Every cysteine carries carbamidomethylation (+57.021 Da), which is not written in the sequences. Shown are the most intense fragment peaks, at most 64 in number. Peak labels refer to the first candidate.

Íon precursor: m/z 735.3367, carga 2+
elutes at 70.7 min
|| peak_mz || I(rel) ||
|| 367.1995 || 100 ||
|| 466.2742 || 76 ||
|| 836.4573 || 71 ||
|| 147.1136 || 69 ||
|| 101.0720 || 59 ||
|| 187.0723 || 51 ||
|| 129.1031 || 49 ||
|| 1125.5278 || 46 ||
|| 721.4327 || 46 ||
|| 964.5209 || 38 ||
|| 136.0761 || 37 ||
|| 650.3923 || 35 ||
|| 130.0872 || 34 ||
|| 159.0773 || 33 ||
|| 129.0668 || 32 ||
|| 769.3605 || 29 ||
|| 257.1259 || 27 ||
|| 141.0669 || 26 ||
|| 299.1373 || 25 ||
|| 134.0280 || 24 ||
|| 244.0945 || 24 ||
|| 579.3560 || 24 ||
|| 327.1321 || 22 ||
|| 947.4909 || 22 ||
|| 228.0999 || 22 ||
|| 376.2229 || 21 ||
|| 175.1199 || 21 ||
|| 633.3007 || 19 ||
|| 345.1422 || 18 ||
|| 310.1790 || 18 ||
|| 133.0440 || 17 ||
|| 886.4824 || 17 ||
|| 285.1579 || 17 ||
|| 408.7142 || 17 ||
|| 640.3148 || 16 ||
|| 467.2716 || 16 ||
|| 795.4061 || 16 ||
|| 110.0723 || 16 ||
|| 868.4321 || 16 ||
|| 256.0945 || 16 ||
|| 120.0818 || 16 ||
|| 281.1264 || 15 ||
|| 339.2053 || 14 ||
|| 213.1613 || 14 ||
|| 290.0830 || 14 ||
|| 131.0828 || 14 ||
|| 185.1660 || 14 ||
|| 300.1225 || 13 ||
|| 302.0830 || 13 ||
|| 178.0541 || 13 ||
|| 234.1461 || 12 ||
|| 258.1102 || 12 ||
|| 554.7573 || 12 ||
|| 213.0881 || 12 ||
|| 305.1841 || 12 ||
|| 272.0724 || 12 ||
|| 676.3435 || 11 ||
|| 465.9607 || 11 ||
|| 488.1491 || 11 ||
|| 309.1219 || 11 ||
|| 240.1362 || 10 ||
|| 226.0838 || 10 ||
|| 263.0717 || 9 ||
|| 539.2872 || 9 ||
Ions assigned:
147.11  y1
310.18  y2
367.20  y3
466.27  y4
579.36  y5
650.39  y6
721.43  y7
836.46  y8
1125.53  y10
187.07  b2
244.09  b3
345.14  b4
129.10  y1-H2O
130.09  y1-NH3
947.49  y9-H2O
554.76  y10-NH3^2
633.30  y12-H2O^2
226.08  b3-H2O
327.13  b4-H2O
159.08  a2
185.17  int IV-CO
213.16  int IV
258.11  int DAA
290.08  int CQ(deam)
133.04  imm. C(cam)
136.08  imm. Y
Plausible peptides:
1. ADGTCQ(deam)DAAIVGYK, 98%
Modifications: deamidation on Q6 | Chemical formula: C61H96N16O24S | Calculated mass: 1468.6504 Da | Source protein: Profilin-1 (PFN1, P07737) | Taxon: Homo sapiens | Order not fixed by the main ion series: A1-D2, C5-Q6

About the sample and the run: The sample under study is from Homo sapiens. Sample details: method: Q Exactive, LC-MS/MS. Dissociation method: HCD.